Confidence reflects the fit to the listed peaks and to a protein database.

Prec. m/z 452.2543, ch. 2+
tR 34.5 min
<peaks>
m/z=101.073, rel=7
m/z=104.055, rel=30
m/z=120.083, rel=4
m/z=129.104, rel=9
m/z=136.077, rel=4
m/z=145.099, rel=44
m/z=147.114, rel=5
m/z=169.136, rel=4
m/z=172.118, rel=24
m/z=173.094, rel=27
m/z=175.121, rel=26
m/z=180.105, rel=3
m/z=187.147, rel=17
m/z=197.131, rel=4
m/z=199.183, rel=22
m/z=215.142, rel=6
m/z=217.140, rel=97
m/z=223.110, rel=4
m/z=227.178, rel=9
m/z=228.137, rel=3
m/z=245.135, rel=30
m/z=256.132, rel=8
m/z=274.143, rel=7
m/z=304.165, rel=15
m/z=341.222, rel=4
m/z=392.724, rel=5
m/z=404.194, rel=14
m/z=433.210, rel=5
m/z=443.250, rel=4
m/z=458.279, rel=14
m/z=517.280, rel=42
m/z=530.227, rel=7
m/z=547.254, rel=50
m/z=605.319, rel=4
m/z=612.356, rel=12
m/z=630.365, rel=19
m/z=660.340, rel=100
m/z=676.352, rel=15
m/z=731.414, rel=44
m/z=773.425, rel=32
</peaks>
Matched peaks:
175.12 y1
404.19 y3
517.28 y4
630.37 y5
731.41 y6
173.09 b2
274.14 b3
612.36 y5-H2O
392.72 y7-H2O^2+
256.13 b3-H2O
145.10 a2
443.25 p-H2O^2+
341.22 internal LLN
Peptide call: TATLLNDR
Est. probability: 99%
Modifications: none | Elemental formula: C37H66N12O14 | Calculated monoisotopic mass: 902.4821 Da | Mass error: +13.2 ppm | Cleavages seen: 5 of 7 | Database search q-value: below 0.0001 | Protein match: D-alanine--D-alanyl carrier protein ligase (dltA, A0AAW8RBK6) | Residues: 281-288
Further peaks fit a co-eluting peptide: MLINEER, charge 2, m/z 452.74; its peaks: b2 245.14, y2 304.17, y3 433.21, y4 547.25, y5 660.34, y6 773.43

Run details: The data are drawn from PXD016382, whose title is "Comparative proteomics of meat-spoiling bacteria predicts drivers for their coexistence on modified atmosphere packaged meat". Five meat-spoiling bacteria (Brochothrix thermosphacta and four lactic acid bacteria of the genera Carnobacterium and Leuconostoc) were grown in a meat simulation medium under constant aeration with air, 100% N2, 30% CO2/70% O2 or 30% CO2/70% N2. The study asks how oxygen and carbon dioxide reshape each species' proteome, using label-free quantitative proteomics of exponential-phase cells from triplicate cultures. Experimental condition: material: bacterial cells; medium: meat simulation medium; time: exponential growth phase. The digestion used trypsin. How were the spectra acquired? On Q Exactive HF-X, using HCD.